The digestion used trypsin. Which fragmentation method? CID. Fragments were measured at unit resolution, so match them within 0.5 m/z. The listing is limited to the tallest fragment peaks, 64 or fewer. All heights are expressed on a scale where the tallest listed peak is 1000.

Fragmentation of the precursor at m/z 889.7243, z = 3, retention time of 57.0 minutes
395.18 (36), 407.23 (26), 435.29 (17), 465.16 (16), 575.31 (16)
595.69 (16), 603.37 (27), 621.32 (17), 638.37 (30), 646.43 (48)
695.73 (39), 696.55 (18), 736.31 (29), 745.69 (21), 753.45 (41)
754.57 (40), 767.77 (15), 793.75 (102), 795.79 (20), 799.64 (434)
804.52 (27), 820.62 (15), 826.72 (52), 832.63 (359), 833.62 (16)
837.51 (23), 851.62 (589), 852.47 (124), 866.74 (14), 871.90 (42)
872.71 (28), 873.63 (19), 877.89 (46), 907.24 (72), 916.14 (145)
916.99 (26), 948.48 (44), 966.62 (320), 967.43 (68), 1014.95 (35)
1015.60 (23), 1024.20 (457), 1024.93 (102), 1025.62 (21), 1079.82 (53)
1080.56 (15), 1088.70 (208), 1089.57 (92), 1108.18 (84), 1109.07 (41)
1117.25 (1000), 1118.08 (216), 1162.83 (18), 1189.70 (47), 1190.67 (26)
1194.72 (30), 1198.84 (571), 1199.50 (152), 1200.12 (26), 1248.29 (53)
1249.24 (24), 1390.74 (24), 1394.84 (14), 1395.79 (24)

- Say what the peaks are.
  395.18 -> y3; 407.23 -> a4; 603.37 -> b6-H2O; 638.37 -> y6; 646.43 -> y12++; 695.73 -> y13++; 799.64 -> y22+++; 832.63 -> y23+++; 837.51 -> b8; 851.62 -> y16++; 916.14 -> y17++; 948.48 -> b9-H2O; 966.62 -> y18++; 1024.20 -> y19++; 1088.70 -> y20++; 1108.18 -> y21-H2O++; 1117.25 -> y21++; 1198.84 -> y22++; 1248.29 -> y23++; 1390.74 -> y13

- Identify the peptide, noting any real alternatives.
  ATVYGEDTEPVDVTGGWHDAGDYGR
Reliability: firm

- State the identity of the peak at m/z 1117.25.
  m/z 1117.25 is labelled y21++, which refers to the last 21 residues (GEDTEPVDVTGGWHDAGDYGR), charge 2+.

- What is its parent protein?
  Endoglucanase (SAMN02745229_00776, A0A1M5UXA3, Butyrivibrio fibrisolvens), residues 127 to 151.

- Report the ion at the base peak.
  m/z 1117.25 represents y21++, namely the last 21 residues (GEDTEPVDVTGGWHDAGDYGR), charge 2+.

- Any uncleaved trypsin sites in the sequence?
  None.